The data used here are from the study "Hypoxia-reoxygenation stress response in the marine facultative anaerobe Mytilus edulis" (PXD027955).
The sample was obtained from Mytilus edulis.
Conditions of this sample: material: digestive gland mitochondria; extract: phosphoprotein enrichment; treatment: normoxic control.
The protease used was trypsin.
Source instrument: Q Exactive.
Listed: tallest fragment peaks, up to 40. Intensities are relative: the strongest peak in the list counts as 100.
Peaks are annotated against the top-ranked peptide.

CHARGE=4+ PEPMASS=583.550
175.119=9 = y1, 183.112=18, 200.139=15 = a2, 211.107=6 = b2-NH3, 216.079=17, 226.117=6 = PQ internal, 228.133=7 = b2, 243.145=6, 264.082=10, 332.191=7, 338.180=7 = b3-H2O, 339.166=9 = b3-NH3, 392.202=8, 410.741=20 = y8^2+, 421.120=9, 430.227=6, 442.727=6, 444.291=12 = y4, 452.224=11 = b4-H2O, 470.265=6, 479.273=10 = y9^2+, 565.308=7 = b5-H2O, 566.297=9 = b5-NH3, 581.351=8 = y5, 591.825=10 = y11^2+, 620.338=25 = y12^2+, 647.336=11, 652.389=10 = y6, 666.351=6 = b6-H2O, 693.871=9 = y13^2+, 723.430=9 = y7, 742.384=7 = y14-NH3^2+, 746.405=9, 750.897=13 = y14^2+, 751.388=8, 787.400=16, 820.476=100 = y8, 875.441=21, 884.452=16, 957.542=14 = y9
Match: QVQNITM(+15.99)NFGPQHPAAHGVLR
Match confidence: very strong, 99%
PTMs: oxidation on M7
Chemical formula: C101H159N33O29S
Matched intensity: 66%
Bond coverage: 12 of 20
Measured neutral mass: 2330.171 Da
Stretches of unproven order: Q1-V2, Q3-M7, P11-Q12, G18-L20
Apparently also in the isolation window: C(+57.02)MEVSLDGQK (2+), giving 332.191 is y3, 421.120 is b3, 647.336 is y6, 746.405 is y7, 875.441 is y8